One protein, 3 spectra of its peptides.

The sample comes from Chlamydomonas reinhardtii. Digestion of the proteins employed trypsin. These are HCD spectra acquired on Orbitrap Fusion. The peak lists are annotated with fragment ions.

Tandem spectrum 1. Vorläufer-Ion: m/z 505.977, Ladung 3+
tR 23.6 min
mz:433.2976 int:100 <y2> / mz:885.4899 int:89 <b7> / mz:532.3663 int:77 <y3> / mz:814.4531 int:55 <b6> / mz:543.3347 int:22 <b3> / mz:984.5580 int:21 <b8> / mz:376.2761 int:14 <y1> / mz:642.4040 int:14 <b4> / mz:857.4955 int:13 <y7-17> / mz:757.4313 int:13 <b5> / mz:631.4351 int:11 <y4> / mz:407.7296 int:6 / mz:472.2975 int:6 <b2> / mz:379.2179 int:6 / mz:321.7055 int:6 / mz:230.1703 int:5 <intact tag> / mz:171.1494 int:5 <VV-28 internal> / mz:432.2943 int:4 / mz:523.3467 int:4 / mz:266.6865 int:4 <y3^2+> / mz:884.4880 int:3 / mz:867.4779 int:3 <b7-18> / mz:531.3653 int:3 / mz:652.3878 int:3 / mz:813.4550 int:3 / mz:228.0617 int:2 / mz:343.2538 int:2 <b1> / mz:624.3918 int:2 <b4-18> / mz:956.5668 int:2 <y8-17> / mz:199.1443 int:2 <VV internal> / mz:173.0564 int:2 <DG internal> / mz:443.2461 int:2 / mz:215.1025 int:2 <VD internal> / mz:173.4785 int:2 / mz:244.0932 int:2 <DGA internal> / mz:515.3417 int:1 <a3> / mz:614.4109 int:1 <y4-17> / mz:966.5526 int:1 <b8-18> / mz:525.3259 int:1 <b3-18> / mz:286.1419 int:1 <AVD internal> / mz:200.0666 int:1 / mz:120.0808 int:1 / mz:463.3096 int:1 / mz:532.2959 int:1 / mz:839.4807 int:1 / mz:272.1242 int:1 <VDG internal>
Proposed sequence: [TMT6plex]-LEAVDGAVVGK[TMT6plex] 99%

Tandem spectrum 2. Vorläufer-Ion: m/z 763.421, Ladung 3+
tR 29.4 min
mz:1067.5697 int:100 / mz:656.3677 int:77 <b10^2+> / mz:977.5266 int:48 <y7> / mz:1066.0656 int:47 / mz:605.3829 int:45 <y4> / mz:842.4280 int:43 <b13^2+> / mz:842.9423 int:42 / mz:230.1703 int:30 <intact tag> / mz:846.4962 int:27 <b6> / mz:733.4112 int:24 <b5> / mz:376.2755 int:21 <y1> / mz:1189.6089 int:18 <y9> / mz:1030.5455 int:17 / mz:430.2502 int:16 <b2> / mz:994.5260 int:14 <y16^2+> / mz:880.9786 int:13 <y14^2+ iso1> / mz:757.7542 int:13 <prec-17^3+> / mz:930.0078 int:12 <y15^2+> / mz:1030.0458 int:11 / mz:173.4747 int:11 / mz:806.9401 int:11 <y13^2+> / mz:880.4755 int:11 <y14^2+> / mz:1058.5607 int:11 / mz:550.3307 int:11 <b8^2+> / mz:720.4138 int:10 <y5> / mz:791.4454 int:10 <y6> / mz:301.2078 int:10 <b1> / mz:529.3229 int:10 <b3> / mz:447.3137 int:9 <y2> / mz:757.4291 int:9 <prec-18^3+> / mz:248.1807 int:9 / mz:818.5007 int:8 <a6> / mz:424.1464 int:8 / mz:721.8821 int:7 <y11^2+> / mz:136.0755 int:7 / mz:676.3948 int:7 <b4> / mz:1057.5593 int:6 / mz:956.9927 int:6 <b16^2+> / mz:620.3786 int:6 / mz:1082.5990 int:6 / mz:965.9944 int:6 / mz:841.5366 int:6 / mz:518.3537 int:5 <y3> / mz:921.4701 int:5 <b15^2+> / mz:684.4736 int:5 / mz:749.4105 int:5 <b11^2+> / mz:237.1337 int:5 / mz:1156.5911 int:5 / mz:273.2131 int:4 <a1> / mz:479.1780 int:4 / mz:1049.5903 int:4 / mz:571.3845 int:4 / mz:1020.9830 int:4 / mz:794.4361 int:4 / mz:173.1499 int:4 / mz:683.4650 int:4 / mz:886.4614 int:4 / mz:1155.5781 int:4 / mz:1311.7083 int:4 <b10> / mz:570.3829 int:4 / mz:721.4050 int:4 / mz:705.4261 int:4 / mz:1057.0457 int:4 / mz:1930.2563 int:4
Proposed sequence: [TMT6plex]-AEVFGIPRPDWADSAAK[TMT6plex] 99%

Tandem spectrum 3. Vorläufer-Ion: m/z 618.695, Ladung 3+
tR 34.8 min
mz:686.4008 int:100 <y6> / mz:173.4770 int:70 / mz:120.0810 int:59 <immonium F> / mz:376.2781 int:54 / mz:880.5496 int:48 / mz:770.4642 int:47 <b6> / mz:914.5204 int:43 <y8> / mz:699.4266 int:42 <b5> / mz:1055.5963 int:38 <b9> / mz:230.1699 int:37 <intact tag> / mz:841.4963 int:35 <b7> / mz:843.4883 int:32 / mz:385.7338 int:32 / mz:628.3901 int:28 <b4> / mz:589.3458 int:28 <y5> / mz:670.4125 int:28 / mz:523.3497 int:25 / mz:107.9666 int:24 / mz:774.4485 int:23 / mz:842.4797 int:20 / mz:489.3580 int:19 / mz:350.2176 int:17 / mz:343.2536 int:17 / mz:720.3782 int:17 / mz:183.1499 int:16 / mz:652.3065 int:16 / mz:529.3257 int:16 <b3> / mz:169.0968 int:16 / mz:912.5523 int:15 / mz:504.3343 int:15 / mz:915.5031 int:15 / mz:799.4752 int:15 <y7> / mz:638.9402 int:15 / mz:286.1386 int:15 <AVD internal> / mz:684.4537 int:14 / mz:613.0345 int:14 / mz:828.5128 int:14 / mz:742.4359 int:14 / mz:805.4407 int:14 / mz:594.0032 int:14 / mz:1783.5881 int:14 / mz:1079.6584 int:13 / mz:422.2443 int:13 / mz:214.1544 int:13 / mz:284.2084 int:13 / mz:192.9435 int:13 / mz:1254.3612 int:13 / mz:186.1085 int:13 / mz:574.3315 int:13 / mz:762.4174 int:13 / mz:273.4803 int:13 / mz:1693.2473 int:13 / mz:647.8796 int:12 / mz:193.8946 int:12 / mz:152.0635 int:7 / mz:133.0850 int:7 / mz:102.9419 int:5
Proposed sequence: [TMT6plex]-VAEVAAAVDIPAFVPR 99%

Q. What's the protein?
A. E1 ubiquitin-activating enzyme (CHLRE_09g386400v5, A8J1C1).

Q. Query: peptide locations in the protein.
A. LEAVDGAVVGK (365-375), AEVFGIPRPDWADSAAK (774-790), VAEVAAAVDIPAFVPR (791-806).

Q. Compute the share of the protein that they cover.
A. That is 44 of 1061 residues, so 4%.